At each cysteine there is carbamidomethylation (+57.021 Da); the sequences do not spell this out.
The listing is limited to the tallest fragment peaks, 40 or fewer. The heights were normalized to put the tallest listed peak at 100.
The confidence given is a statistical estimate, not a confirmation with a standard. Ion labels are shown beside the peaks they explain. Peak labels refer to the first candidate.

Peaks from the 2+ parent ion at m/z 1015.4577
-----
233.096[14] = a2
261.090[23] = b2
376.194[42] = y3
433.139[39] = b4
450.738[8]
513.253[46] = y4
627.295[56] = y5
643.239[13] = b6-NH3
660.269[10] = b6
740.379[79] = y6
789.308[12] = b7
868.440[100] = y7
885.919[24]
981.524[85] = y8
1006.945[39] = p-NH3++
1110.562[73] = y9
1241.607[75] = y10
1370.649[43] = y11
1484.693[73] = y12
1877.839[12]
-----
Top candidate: MEGDLNEMEIQLNHSNR [99%]
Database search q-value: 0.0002 | Observed mass: 2028.901 Da | Order not shown by the fragments: M1-E2, G3-D4, S15-R17

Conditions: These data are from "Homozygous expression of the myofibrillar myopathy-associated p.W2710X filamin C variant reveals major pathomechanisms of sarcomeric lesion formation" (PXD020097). Taxonomy: Mus musculus. Laser microdissection of type I and II soleus fiber sarcoplasm; formic acid lysis, reduction/alkylation, tryptic digestion; ~200 ng peptides on UltiMate 3000 nano LC coupled to Q Exactive, label-free DDA; Mascot search, spectral counting. Conditions of this sample: material: soleus muscle fiber sarcoplasm, laser-microdissected; extract: tryptic digest. The proteins were cleaved with trypsin. Instrument used: Q Exactive.